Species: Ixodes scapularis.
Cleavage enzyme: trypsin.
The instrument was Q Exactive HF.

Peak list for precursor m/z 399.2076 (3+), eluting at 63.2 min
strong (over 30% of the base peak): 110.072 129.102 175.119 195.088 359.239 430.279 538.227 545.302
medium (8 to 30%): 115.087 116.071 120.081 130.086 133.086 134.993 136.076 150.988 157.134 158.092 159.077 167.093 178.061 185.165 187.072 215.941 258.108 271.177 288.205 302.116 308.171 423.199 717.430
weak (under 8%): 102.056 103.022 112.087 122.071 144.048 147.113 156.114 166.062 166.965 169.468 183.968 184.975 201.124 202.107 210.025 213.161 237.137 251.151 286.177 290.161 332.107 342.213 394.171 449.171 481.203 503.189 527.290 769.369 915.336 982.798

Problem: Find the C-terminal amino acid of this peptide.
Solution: That is arginine (R).

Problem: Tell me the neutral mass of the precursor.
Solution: Evaluating 3 × (m/z − 1.00728) gives 1194.601 Da.

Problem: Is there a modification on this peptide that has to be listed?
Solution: No, nothing to report.

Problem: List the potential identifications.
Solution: GHIDDIDAAIR 0.99

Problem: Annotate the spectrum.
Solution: H immonium (110.072); R-NH3 immonium (112.087); y1-NH3 (158.092); internal-DA-CO (159.077); a2 (167.093); y1 (175.119); internal-DA (187.072); b2 (195.088); internal-HI (251.151); internal-DAA (258.108); y2-NH3 (271.177); y2 (288.205); b3-H2O (290.161); b3 (308.171); y3-NH3 (342.213); y3 (359.239); b4 (423.199); y4 (430.279); internal-HIDD (481.203); y5-H2O (527.290); b5 (538.227); y5 (545.302)

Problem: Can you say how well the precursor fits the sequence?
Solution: Against the calculated m/z of 399.2070, the error is +1.4 ppm.

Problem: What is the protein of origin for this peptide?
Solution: Activated RNA polymerase II transcriptional coactivator p15 (A0A4D5S377), residues 192 to 202; number of other genes with the same peptide: 4.